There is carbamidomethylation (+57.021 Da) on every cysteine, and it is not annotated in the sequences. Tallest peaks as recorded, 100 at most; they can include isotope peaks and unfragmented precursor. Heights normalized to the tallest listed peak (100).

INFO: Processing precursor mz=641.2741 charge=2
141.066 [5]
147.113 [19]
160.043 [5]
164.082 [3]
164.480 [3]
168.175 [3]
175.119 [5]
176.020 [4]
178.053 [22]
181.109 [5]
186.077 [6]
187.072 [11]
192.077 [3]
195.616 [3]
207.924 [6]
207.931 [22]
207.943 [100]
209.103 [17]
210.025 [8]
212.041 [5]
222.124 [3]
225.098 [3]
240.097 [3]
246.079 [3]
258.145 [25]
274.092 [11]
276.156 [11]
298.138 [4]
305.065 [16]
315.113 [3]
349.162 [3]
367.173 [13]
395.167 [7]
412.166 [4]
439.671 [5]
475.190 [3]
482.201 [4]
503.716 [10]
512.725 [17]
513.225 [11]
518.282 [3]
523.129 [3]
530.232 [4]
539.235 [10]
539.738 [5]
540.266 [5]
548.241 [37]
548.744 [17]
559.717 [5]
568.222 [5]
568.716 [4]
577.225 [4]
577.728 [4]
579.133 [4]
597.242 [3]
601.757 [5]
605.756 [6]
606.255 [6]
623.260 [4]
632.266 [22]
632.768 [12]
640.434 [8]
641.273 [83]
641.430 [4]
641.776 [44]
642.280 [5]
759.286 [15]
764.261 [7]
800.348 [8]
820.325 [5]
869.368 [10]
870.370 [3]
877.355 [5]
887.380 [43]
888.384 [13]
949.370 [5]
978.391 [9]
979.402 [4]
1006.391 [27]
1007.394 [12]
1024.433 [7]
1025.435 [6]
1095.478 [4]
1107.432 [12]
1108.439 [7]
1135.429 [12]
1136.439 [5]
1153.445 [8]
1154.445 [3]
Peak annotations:
147.113 → y1
276.156 → y2
518.282 → y4
800.348 → y6
887.380 → y7
1024.433 → y8
512.725 → y8 2+
1095.478 → y9
548.241 → y9 2+
605.756 → y10 2+
187.072 → b2
395.167 → b4
482.201 → b5
764.261 → b7
877.355 → b8
1006.391 → b9
1135.429 → b10
568.222 → b10 2+
258.145 → y2-H2O
869.368 → y7-H2O
503.716 → y8-H2O 2+
539.235 → y9-H2O 2+
597.242 → y10-NH3 2+
240.097 → b3-H2O
367.173 → a4
978.391 → a9
1107.432 → a10
632.266 → parent-H2O 2+
641.273 → parent 2+
181.109 → internal AH-CO
209.103 → internal AH
225.098 → internal HS
513.225 → y8 2+ iso1
539.738 → y9-H2O 2+ iso1
548.744 → y9 2+ iso1
606.255 → y10 2+ iso1
632.768 → parent-H2O 2+ iso1
641.776 → parent 2+ iso1
642.280 → parent 2+ iso2
870.370 → y7-H2O iso1
888.384 → y7 iso1
979.402 → a9 iso1
1007.394 → b9 iso1
1025.435 → y8 iso1
1108.439 → a10 iso1
1136.439 → b10 iso1
First choice: ADAHSMELEEK with a sodium ion in place of a proton (+21.982 Da) (unlocalised) - probable
Protein match: Secretogranin-1 (Chgb, P16014)
Residues: 216-226
Taxon: Mus musculus
Observed mass: 1280.534 Da

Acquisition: Derived from Mus musculus. 5 µL CSF digested with LysC/trypsin in ammonium bicarbonate with deoxycholate, reduced and alkylated, STAGE-tip C18 desalting; EASY-nLC 1000, 120 min gradient, Q Exactive HF, DDA and DIA; label-free quantification. The sample: material: cerebrospinal fluid. Protein cleavage by trypsin. The fragmentation method was HCD, and the measurements were made on Q Exactive HF.